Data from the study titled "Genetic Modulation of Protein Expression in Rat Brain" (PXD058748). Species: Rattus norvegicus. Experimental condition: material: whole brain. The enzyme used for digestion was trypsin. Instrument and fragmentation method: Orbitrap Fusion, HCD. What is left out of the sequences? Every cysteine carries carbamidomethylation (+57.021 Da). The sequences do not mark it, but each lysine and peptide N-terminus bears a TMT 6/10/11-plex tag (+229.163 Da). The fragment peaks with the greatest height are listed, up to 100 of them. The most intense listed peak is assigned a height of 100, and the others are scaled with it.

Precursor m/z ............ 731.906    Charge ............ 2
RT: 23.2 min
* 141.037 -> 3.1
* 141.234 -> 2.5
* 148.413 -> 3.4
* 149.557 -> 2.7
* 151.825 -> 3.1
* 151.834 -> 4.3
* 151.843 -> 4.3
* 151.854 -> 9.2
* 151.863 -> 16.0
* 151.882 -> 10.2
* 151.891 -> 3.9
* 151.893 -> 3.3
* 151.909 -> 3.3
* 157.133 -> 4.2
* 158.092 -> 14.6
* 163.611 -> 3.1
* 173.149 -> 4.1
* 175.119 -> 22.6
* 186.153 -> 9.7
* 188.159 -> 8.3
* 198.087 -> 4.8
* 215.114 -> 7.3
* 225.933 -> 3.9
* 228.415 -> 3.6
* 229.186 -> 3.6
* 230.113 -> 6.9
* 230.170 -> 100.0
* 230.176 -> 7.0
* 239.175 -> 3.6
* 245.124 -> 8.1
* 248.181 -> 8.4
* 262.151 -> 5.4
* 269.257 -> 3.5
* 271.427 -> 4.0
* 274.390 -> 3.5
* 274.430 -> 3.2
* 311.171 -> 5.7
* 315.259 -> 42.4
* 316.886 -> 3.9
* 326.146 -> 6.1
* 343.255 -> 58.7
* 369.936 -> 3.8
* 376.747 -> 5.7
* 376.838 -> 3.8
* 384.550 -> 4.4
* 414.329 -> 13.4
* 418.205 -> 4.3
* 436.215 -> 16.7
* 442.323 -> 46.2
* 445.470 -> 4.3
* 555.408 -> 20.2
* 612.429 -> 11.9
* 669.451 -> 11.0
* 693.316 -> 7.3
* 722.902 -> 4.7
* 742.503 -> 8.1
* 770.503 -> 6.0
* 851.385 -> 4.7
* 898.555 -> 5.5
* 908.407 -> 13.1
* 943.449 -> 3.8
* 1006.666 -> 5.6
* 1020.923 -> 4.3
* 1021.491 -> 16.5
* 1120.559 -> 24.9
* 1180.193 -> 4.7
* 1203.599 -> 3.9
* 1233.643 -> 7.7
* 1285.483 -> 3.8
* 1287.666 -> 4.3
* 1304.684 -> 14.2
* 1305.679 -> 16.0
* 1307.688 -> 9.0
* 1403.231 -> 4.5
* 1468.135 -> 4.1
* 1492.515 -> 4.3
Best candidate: LVIGGTQESSSR
Probability correct: 0.99
Lower-ranked matches: nothing close
Matched intensity: 63%; Backbone bonds with an ion: 10 of 11; Precursor neutral mass: 1461.797 Da; Residues the ladder does not order: none
Explained peaks:
* 158.09 = y1-NH3
* 175.12 = y1
* 230.11 = int(TQ)
* 230.17 = whole tag
* 245.12 = y2-NH3
* 262.15 = y2
* 315.26 = a1
* 343.26 = b1
* 414.33 = a2
* 418.21 = y4-H2O
* 436.22 = y4
* 442.32 = b2
* 555.41 = b3
* 612.43 = b4
* 669.45 = b5
* 693.32 = y6
* 722.90 = p-H2O^2
* 742.50 = a6
* 770.50 = b6
* 851.39 = y8
* 898.56 = b7
* 908.41 = y9
* 1021.49 = y10
* 1120.56 = y11